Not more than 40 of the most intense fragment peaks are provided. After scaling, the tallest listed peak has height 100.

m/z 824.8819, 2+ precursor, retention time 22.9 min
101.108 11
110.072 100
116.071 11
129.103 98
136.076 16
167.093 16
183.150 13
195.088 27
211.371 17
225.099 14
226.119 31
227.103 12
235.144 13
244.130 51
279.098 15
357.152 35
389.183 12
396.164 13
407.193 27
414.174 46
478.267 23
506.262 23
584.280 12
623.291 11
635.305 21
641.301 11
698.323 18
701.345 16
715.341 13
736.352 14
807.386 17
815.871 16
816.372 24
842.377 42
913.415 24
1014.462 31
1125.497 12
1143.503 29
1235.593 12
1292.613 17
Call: KDYVETAGSGGGIGHSN
Assignment confidence: 0.99
Alternatives: nothing close
Precursor mass error: +0.2 ppm
Explained intensity: 83%
Measured neutral mass: 1647.749 Da
Order not shown by the fragments: K1-D2, G8-S9, G12-I13, S16-N17
Annotated peaks: [(357.152, "y3"), (414.174, "y4"), (584.280, "y6"), (641.301, "y7"), (698.323, "y8"), (842.377, "y10"), (913.415, "y11"), (1014.462, "y12"), (1143.503, "y13"), (244.130, "b2"), (407.193, "b3"), (506.262, "b4"), (635.305, "b5"), (736.352, "b6"), (807.386, "b7"), (1235.593, "b13"), (1292.613, "b14"), (715.341, "b15²⁺"), (396.164, "y4-H2O"), (623.291, "y7-H2O"), (1125.497, "y13-H2O"), (226.119, "b2-H2O"), (227.103, "b2-NH3"), (389.183, "b3-H2O"), (101.108, "a1"), (478.267, "a4"), (815.871, "prec-H2O²⁺"), (816.372, "prec-NH3²⁺"), (167.093, "internal GH-CO"), (195.088, "internal GH"), (225.099, "internal HS"), (279.098, "internal DY"), (110.072, "Imm-H"), (136.076, "Imm-Y")]

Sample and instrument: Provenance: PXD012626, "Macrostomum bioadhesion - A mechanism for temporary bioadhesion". Taxonomy: Macrostomum lignano. Sample details: strain: DV1; material: tail tissue; extract: deglycosylated. The digestion used Lys-N. MS/MS on Q Exactive, fragmentation by HCD.